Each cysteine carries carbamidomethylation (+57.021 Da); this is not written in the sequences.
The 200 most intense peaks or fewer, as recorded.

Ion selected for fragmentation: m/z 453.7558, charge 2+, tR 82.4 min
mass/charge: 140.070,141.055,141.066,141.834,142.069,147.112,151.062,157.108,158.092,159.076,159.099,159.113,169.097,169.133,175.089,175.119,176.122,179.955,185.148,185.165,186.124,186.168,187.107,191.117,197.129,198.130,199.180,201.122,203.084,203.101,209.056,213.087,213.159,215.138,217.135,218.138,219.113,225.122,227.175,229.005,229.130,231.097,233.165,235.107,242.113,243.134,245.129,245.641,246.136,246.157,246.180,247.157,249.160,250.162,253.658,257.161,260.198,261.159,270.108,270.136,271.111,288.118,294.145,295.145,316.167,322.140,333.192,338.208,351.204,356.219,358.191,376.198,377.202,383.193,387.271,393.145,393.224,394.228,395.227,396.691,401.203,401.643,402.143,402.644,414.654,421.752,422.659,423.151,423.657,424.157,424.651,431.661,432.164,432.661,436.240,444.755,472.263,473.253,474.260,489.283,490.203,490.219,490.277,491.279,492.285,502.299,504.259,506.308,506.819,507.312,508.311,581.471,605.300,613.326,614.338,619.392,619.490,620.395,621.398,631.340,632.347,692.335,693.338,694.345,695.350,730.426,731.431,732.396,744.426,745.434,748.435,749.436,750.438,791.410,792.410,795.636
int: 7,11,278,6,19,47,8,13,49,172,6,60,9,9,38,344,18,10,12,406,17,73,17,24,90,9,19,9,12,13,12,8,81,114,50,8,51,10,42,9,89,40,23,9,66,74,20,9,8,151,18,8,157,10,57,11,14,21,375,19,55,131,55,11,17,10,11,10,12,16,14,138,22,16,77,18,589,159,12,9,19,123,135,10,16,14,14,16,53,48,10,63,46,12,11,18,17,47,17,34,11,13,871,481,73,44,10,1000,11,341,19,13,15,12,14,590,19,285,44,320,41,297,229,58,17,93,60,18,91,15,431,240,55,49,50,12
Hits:
#1 GTEIIFAR [very strong]
Modifications: none
Precursor error: -0.0 ppm
Cleavages seen: 6 of 7
Annotation: 141.066 is b(2)-H2O, 142.069 is b(2)-H2O isotope, 157.108 is y(1)-H2O, 158.092 is y(1)-NH3, 159.076 is b(2), 175.119 is y(1), 176.122 is y(1) isotope, 191.117 is int(FA-CO), 199.180 is int(II-CO), 203.101 is int(TE-CO), 213.087 is int(TE-H2O), 215.138 is int(EI-CO), 219.113 is int(FA), 225.122 is int(EI-H2O), 227.175 is int(II), 229.130 is y(2)-NH3, 231.097 is int(TE), 233.165 is int(IF-CO), 243.134 is int(EI), 246.157 is y(2), 253.658 is y(4)++, 261.159 is int(IF), 270.108 is b(3)-H2O, 271.111 is b(3)-H2O isotope, 288.118 is b(3), 338.208 is int(EII-H2O), 356.219 is int(EII), 376.198 is y(3)-NH3, 377.202 is y(3)-NH3 isotope, 383.193 is b(4)-H2O, 393.224 is y(3), 394.228 is y(3) isotope, 395.227 is y(3) 2nd isotope, 401.203 is b(4), 444.755 is parent-H2O++, 489.283 is y(4)-NH3, 506.308 is y(4), 507.312 is y(4) isotope, 508.311 is y(4) 2nd isotope, 619.392 is y(5), 620.395 is y(5) isotope, 621.398 is y(5) 2nd isotope, 730.426 is y(6)-H2O, 731.431 is y(6)-H2O isotope, 732.396 is b(7), 748.435 is y(6), 749.436 is y(6) isotope, 750.438 is y(6) 2nd isotope

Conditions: Conditions of this sample: organism: Bdellovibrio bacteriovorus; material: cells; extract: whole cell extract; method: Q Exactive, HCD, 120 min gradient. The proteins underwent trypsin digestion. Which fragmentation method? HCD.